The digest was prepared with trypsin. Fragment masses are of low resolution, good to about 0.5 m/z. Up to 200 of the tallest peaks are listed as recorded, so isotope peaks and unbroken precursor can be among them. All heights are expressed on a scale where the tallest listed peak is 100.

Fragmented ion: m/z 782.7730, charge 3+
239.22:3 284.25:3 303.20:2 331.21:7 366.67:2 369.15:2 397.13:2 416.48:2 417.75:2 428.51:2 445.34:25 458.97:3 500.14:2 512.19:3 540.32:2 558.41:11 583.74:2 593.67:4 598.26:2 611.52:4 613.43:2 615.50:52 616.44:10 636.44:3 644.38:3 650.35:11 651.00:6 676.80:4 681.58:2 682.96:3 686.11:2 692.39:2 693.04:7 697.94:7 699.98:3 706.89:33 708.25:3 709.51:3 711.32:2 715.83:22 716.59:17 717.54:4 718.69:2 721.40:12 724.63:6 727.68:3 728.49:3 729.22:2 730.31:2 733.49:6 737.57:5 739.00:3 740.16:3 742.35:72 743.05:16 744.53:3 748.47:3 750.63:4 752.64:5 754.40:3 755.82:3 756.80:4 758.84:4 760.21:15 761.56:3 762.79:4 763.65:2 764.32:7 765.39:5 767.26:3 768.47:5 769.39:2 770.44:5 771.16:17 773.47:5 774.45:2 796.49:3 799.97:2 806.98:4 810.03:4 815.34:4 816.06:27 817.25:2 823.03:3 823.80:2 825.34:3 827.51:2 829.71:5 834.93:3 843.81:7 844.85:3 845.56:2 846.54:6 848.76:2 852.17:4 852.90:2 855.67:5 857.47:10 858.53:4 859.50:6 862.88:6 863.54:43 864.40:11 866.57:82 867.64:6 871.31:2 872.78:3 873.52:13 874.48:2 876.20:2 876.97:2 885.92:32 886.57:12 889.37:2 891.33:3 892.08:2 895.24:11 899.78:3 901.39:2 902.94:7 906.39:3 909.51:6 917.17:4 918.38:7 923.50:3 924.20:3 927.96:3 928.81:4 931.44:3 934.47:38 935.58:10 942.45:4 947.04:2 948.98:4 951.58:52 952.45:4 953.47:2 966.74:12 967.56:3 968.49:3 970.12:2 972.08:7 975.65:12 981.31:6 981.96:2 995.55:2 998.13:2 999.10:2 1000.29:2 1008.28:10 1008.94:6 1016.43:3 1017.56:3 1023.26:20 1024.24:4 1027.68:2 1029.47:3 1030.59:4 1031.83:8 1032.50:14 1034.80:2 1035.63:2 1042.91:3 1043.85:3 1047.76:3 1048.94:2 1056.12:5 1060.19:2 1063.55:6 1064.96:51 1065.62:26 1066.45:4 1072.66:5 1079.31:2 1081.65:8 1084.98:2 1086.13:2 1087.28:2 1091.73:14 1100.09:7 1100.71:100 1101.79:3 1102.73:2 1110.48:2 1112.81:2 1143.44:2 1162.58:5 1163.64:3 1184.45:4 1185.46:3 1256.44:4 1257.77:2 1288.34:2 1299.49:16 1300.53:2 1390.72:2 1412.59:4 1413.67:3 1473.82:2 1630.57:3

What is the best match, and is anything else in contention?
AIVIDTM[Oxidation]LPTLDIAFTGLNIAK
Confidence: 0.99

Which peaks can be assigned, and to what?
b3 284.25; y3 331.21; y4 445.34; y5 558.41; b6 613.43; y6 615.50; y6+i 616.44; b12²⁺ 650.35; b13²⁺ 706.89; b14²⁺ or b7-H2O 742.35; b7 760.21; b15²⁺ 816.06; b16-H2O²⁺ 857.47; y8 863.54; y8+i 864.40; b16²⁺ 866.57; b8 873.52; b8+i 874.48; b17-H2O²⁺ 885.92; b17²⁺ 895.24; y9 934.47; y9+i 935.58; b18²⁺ 951.58; y18-H2O²⁺ 966.74; y18²⁺ 975.65; y19-H2O²⁺ 1023.26; y19²⁺ 1032.50; y10 1047.76; y10+i 1048.94; b20²⁺ 1064.96; y20²⁺ 1081.65; b21-H2O²⁺ 1091.73; b21²⁺ 1100.71; b12 1299.49; b12+i 1300.53

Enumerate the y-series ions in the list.
y3, y4, y5, y6, y8, y9, y10, y18, y19 and y20.

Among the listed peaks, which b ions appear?
b3, b6, b7, b8, b12, b13, b15, b16, b17, b18, b20 and b21.